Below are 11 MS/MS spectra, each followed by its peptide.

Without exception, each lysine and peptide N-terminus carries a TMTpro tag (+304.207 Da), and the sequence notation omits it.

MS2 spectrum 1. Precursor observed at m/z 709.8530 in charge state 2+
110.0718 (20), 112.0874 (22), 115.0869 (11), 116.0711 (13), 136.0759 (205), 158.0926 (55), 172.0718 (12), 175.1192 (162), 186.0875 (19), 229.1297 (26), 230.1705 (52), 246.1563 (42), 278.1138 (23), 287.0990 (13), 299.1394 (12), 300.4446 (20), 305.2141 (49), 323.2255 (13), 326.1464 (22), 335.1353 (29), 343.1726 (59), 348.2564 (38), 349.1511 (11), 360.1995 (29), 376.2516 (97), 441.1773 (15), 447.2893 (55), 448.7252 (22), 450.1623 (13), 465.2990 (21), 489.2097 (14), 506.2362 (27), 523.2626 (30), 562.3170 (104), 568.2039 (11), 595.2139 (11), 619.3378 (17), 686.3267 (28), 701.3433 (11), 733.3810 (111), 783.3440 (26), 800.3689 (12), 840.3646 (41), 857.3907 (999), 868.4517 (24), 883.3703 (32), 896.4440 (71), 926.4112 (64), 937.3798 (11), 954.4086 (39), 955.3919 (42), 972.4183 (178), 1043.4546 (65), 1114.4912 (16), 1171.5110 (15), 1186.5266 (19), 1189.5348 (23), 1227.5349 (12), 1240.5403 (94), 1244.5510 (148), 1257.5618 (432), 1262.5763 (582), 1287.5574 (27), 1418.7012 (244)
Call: AADGNYYNAR
Conf.: confident, 99%
Also possible: none
Mods: only the fixed ones | Calculated mass: 1417.6911 Da | Mass error: +0.3 ppm | Species: Homo sapiens
Explained peaks:
- imm. R-NH3, 112.0874
- imm. Y, 136.0759
- y1-NH3, 158.0926
- internal-GN, 172.0718
- y1, 175.1192
- internal-NA, 186.0875
- y2-NH3, 229.1297
- y2, 246.1563
- internal-NY, 278.1138
- internal-DGN, 287.0990
- whole tag, 305.2141
- internal-GNY, 335.1353
- y3-NH3, 343.1726
- a1, 348.2564
- internal-YNA, 349.1511
- y3, 360.1995
- b1, 376.2516
- internal-NYY, 441.1773
- b2, 447.2893
- internal-DGNY, 450.1623
- y4-NH3, 506.2362
- y4, 523.2626
- b3, 562.3170
- b4, 619.3378
- y5, 686.3267
- precursor-NH3^2, 701.3433
- b5, 733.3810
- y6-NH3, 783.3440
- y6, 800.3689
- y7-NH3, 840.3646
- y7, 857.3907
- a6, 868.4517
- b6, 896.4440
- y8-H2O, 954.4086
- y8-NH3, 955.3919
- y8, 972.4183
- y9, 1043.4546
- precursor, 1418.7012

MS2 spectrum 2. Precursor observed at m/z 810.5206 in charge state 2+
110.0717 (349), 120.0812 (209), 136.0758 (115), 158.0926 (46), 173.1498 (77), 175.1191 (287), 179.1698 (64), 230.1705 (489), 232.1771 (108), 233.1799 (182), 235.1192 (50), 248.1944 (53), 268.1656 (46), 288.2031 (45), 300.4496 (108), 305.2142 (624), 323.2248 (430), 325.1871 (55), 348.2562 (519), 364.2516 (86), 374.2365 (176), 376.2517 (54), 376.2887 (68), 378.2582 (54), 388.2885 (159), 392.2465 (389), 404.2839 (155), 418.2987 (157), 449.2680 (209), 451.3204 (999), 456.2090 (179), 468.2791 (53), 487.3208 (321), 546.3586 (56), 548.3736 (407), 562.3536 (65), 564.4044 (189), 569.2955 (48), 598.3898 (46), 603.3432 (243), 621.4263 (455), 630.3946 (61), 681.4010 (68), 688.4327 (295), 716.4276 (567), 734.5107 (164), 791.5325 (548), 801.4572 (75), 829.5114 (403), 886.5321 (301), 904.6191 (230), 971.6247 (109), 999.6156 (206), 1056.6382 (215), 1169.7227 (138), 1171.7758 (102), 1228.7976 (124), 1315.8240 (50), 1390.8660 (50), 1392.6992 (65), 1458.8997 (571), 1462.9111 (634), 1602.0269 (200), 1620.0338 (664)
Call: SGPGLIGLGIK
Conf.: confident, 99%
Also possible: none
Mods: only the fixed ones | Calculated mass: 1619.0267 Da | Mass error: -0.0 ppm | Species: Homo sapiens
Explained peaks:
- internal-PGL, 268.1656
- whole tag, 305.2142
- internal-GPGL, 325.1871
- a1, 364.2516
- b1, 392.2465
- b2, 449.2680
- y1, 451.3204
- y2, 564.4044
- b4, 603.3432
- y3, 621.4263
- a5, 688.4327
- b5, 716.4276
- y4, 734.5107
- y5, 791.5325
- b6, 829.5114
- b7, 886.5321
- y6, 904.6191
- a8, 971.6247
- b8, 999.6156
- b9, 1056.6382
- b10, 1169.7227
- y9, 1171.7758
- y10, 1228.7976
- precursor, 1620.0338

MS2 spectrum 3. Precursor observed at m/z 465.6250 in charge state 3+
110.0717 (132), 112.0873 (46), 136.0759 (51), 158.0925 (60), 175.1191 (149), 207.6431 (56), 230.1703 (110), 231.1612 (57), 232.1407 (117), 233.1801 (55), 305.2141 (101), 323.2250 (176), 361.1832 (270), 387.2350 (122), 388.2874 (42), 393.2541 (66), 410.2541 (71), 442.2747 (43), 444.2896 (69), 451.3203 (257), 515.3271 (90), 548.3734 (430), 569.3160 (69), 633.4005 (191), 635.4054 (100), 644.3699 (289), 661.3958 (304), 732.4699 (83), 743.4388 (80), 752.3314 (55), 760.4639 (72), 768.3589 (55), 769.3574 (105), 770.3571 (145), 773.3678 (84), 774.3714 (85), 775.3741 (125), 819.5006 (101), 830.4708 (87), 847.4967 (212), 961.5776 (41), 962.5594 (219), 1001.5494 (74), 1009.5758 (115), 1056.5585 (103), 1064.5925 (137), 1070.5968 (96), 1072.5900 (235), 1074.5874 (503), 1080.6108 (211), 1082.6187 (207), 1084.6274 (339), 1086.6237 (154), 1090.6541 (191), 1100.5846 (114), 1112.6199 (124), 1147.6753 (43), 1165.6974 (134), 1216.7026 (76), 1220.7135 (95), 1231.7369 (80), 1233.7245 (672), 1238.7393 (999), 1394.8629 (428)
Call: RAEVSPK
Conf.: confident, 98%
Also possible: none
Mods: only the fixed ones | Calculated mass: 1393.8538 Da | Mass error: -0.5 ppm | Species: Homo sapiens
Explained peaks:
- imm. R-NH3, 112.0873
- b1^2, 231.1612
- whole tag, 305.2141
- y1, 451.3203
- b2-NH3, 515.3271
- y2, 548.3734
- a3, 633.4005
- y3, 635.4054
- b3-NH3, 644.3699
- b3, 661.3958
- a4, 732.4699
- b4-NH3, 743.4388
- b4, 760.4639
- a5, 819.5006
- b5-NH3, 830.4708
- b5, 847.4967
- precursor, 1394.8629

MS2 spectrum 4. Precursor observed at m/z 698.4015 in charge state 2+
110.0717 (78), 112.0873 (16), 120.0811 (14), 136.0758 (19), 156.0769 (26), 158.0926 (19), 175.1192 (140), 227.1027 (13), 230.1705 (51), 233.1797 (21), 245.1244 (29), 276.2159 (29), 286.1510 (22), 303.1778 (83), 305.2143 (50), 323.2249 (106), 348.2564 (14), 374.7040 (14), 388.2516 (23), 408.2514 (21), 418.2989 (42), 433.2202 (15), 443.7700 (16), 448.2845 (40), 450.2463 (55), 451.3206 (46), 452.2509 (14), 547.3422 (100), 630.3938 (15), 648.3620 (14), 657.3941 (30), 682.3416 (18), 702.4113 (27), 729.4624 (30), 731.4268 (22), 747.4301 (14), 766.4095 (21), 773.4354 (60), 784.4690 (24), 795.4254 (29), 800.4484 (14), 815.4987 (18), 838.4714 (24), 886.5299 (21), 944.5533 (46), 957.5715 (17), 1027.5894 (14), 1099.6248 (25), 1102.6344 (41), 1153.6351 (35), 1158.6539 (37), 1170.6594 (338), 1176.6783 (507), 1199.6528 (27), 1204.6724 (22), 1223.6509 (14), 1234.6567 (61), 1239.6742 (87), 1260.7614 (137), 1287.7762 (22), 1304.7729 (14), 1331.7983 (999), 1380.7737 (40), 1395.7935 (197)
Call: M(ox)NTVIAALSR
Conf.: probable, 90%
Also possible: none
Mods: oxidation on M1 | Calculated mass: 1394.7876 Da | Mass error: +0.6 ppm | Species: Homo sapiens
Explained peaks:
- imm. R-NH3, 112.0873
- y1-NH3, 158.0926
- y1, 175.1192
- y2-NH3, 245.1244
- whole tag, 305.2143
- b1, 452.2509
- y6, 630.3938
- b4-CH4SO, 702.4113
- y7, 729.4624
- b4, 766.4095
- b5-CH4SO, 815.4987
- b6-CH4SO, 886.5299
- y9, 944.5533
- b7-CH4SO, 957.5715
- precursor, 1395.7935

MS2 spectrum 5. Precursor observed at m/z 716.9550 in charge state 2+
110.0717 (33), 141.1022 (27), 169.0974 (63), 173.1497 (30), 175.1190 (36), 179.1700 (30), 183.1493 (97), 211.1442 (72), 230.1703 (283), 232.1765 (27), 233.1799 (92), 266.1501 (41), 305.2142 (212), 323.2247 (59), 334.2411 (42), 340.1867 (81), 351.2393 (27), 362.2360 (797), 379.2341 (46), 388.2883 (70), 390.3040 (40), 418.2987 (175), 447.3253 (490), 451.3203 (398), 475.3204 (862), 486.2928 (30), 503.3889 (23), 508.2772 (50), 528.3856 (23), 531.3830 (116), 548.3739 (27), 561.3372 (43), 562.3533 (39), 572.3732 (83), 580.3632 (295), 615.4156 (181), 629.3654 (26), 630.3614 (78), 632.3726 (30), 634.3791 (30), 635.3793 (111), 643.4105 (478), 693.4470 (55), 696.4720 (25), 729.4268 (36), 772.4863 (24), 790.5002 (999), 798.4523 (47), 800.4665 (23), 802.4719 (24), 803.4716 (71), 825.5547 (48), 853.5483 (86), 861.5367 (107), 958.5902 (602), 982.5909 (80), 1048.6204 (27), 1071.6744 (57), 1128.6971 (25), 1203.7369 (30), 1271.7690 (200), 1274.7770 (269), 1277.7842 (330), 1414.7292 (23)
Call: GLPAPIEK
Conf.: probable, 85%
Also possible: GLPAPLEK (unlikely, 15%)
The I/L forms fit the peaks equally well.
Mods: only the fixed ones | Calculated mass: 1431.8946 Da | Mass error: +0.6 ppm
Explained peaks (best match):
- internal-PA-CO, 141.1022
- internal-PA, 169.0974
- internal-LP-CO, 183.1493
- internal-LP, 211.1442
- internal-PAP, 266.1501
- whole tag, 305.2142
- a1, 334.2411
- internal-PIE, 340.1867
- b1, 362.2360
- internal-LPAP, 379.2341
- a2, 447.3253
- y1, 451.3203
- b2, 475.3204
- internal-PAPIE, 508.2772
- y2-H2O, 562.3533
- b3, 572.3732
- y2, 580.3632
- a4, 615.4156
- b4, 643.4105
- y3, 693.4470
- y4-H2O, 772.4863
- y4, 790.5002
- a6, 825.5547
- b6, 853.5483
- y5, 861.5367
- y6, 958.5902
- b7, 982.5909
- y7, 1071.6744

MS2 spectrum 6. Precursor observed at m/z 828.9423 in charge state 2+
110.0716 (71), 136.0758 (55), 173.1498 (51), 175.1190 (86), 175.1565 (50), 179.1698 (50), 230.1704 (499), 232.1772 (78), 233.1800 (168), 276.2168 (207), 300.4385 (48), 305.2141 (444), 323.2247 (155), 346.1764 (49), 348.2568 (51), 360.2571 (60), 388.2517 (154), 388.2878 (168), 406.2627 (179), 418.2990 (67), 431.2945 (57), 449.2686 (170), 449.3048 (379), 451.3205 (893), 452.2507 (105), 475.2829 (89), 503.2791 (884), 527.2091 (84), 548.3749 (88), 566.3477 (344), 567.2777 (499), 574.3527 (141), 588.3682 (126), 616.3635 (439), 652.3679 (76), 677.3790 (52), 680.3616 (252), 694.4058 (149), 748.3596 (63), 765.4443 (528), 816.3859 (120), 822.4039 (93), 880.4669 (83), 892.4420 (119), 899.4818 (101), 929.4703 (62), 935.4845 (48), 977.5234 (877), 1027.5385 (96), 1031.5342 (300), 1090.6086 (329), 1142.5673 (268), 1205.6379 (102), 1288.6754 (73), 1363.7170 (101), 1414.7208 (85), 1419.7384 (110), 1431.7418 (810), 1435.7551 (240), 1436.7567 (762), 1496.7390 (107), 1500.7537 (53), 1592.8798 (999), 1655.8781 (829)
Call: M(ox)DLPDAQDK
Conf.: confident, 99%
Also possible: none
Mods: oxidation on M1 | Calculated mass: 1655.8686 Da | Mass error: +0.9 ppm | Species: Homo sapiens
Explained peaks:
- whole tag, 305.2141
- y1, 451.3205
- b1, 452.2507
- b2-CH4SO, 503.2791
- internal-PDAQD, 527.2091
- y2, 566.3477
- b2, 567.2777
- b3-CH4SO, 616.3635
- a3, 652.3679
- y3-NH3, 677.3790
- b3, 680.3616
- y3, 694.4058
- y4, 765.4443
- y5, 880.4669
- b5, 892.4420
- b6-CH4SO, 899.4818
- y6, 977.5234
- b7-CH4SO, 1027.5385
- y7, 1090.6086
- b8-CH4SO, 1142.5673
- y8, 1205.6379

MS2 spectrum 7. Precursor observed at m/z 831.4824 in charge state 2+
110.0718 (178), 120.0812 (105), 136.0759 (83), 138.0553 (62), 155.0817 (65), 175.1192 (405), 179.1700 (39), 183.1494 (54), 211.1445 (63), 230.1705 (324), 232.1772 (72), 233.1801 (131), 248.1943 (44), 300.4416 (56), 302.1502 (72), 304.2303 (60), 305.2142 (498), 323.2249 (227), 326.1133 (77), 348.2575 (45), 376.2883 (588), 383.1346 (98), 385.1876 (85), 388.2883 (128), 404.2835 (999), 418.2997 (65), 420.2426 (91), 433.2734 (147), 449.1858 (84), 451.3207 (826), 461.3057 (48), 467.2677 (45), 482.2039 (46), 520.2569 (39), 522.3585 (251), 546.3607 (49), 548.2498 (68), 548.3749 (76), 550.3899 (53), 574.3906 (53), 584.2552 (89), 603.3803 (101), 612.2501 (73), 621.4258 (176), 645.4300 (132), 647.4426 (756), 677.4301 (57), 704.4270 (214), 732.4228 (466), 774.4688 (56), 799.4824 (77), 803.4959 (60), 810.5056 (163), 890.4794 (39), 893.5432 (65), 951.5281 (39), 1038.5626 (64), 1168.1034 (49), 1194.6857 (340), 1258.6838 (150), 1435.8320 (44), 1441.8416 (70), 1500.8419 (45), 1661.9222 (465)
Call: VPGFM(ox)YPVK
Conf.: confident, 98%
Also possible: none
Mods: oxidation on M5 | Calculated mass: 1660.9508 Da | Mass error: -0.3 ppm | Species: Homo sapiens
Explained peaks:
- imm. F, 120.0812
- imm. Y, 136.0759
- internal-PGF, 302.1502
- whole tag, 305.2142
- a1, 376.2883
- b1, 404.2835
- internal-PGFM(ox), 449.1858
- y1, 451.3207
- y2, 550.3899
- internal-PGFM(ox)Y, 612.2501
- y3, 647.4426
- precursor-CH4SO^2, 799.4824
- y4, 810.5056
- y5-CH4SO, 893.5432
- b6-CH4SO, 951.5281
- y8-CH4SO, 1194.6857
- y8, 1258.6838

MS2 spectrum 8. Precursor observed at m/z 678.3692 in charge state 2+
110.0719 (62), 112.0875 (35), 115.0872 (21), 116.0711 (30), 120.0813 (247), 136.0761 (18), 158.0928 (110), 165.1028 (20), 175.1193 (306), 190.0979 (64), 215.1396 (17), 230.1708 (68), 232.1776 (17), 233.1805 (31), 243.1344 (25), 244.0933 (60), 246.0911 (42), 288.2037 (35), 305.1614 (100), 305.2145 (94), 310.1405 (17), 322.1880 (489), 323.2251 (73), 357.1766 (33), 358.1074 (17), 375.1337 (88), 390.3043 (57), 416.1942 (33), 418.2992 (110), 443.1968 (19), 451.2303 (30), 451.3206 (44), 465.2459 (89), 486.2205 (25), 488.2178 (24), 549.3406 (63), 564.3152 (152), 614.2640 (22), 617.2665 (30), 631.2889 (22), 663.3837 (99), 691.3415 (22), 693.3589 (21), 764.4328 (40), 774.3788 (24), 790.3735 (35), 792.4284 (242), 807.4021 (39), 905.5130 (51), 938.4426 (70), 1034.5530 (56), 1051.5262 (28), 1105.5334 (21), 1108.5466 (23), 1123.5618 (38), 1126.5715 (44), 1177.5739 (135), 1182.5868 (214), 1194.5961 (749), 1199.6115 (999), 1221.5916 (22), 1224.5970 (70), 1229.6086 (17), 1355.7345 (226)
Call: LMNEIEFR
Conf.: confident, 99%
Also possible: none
Mods: only the fixed ones | Calculated mass: 1354.7240 Da | Mass error: -0.1 ppm | Species: Homo sapiens
Explained peaks:
- imm. R-NH3, 112.0875
- imm. F, 120.0813
- y1-NH3, 158.0928
- y1, 175.1193
- y2-NH3, 305.1614
- whole tag, 305.2145
- y2, 322.1880
- internal-NEI, 357.1766
- internal-MNE, 375.1337
- a1, 390.3043
- b1, 418.2992
- y3, 451.2303
- internal-NEIE, 486.2205
- internal-MNEI, 488.2178
- b2, 549.3406
- y4, 564.3152
- b3, 663.3837
- y5, 693.3589
- a4, 764.4328
- y6-NH3, 790.3735
- b4, 792.4284
- y6, 807.4021
- b5, 905.5130
- y7, 938.4426
- b6, 1034.5530
- precursor, 1355.7345

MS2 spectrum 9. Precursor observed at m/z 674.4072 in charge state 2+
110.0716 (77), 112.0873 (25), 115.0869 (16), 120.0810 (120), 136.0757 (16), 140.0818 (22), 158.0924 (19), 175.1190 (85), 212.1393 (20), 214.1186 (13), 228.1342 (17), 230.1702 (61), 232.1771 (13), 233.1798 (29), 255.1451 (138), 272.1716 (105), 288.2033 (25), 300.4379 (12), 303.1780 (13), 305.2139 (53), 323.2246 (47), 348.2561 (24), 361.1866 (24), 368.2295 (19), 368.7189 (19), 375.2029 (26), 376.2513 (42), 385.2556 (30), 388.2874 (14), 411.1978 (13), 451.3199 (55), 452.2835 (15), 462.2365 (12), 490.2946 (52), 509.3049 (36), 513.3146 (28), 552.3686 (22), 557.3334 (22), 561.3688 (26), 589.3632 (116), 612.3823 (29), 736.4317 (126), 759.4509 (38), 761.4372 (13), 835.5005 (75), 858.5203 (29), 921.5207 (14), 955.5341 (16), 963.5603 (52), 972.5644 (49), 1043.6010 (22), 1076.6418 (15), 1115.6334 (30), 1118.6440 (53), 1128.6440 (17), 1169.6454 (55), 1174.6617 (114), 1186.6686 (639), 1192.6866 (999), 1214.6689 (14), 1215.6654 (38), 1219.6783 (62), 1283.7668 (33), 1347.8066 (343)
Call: ANVFVQLPR
Conf.: confident, 99%
Also possible: none
Mods: only the fixed ones | Calculated mass: 1346.7995 Da | Mass error: +0.2 ppm | Species: Homo sapiens
Explained peaks:
- imm. R-NH3, 112.0873
- imm. F, 120.0810
- y1-NH3, 158.0924
- y1, 175.1190
- y2-NH3, 255.1451
- y2, 272.1716
- whole tag, 305.2139
- a1, 348.2561
- internal-NVF, 361.1866
- y3-NH3, 368.2295
- internal-FVQ, 375.2029
- b1, 376.2513
- y3, 385.2556
- b2, 490.2946
- y4, 513.3146
- a3, 561.3688
- b3, 589.3632
- y5, 612.3823
- b4, 736.4317
- y6, 759.4509
- b5, 835.5005
- y7, 858.5203
- y8-NH3, 955.5341
- b6, 963.5603
- y8, 972.5644
- b7, 1076.6418
- precursor, 1347.8066

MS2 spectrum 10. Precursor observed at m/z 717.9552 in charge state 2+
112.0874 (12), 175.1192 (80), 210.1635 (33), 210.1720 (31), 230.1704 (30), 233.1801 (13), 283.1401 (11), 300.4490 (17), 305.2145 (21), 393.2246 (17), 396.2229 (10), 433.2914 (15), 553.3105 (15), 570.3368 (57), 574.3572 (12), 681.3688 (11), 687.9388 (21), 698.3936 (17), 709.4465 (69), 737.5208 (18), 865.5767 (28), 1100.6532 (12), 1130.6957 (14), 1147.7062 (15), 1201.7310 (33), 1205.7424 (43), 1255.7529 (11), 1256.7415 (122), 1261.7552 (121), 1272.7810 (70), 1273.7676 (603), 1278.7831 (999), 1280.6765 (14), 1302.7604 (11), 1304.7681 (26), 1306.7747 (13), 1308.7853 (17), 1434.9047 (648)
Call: KQPGQLR
Conf.: probable, 90%
Also possible: none
Mods: only the fixed ones | Calculated mass: 1433.8964 Da | Mass error: -0.4 ppm | Species: Homo sapiens
Explained peaks:
- imm. R-NH3, 112.0874
- y1, 175.1192
- whole tag, 305.2145
- y5-NH3, 553.3105
- y5, 570.3368
- b5^2, 574.3572
- y6-NH3, 681.3688
- y6, 698.3936
- precursor-NH3^2, 709.4465
- b1, 737.5208
- b2, 865.5767
- b5-NH3, 1130.6957
- b5, 1147.7062
- precursor, 1434.9047

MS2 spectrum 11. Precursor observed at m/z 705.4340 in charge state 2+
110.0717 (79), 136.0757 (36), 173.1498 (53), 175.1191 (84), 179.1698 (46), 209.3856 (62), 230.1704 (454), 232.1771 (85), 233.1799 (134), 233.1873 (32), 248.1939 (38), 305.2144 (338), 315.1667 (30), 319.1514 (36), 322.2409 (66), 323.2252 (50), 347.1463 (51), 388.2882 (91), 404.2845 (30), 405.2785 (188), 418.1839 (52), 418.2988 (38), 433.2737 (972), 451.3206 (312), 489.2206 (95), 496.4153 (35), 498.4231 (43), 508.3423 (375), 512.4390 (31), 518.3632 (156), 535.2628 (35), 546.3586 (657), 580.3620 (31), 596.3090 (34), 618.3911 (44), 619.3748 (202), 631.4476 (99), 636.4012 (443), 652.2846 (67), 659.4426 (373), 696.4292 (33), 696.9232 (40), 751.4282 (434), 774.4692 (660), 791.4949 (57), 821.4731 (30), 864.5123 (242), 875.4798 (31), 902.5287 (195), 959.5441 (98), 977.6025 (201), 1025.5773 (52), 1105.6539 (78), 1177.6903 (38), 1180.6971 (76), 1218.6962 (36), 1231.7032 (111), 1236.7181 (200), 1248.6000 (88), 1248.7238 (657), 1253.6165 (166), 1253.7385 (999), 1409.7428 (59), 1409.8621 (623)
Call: QLIDQGK
Conf.: confident, 99%
Also possible: none
Mods: only the fixed ones | Calculated mass: 1408.8535 Da | Mass error: -0.0 ppm | Species: Homo sapiens
Explained peaks:
- whole tag, 305.2144
- a1, 405.2785
- b1, 433.2737
- y1, 451.3206
- y2, 508.3423
- a2, 518.3632
- b2, 546.3586
- y3-H2O, 618.3911
- y3-NH3, 619.3748
- a3, 631.4476
- y3, 636.4012
- b3, 659.4426
- precursor-H2O^2, 696.4292
- precursor-NH3^2, 696.9232
- y4, 751.4282
- b4, 774.4692
- y5, 864.5123
- b5, 902.5287
- b6, 959.5441
- y6, 977.6025
- precursor, 1409.8621

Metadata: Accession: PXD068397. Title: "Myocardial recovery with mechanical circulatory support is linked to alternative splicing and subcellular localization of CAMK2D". Species sampled: Homo sapiens. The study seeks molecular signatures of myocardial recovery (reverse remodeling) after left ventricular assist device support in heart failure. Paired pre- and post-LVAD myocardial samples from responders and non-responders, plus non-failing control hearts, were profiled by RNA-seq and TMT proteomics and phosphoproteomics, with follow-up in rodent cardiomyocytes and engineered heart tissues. Cleaved with trypsin. The data come from Q Exactive HF-X. Where isotope peaks gave a fragment's charge, it was converted to its singly charged m/z.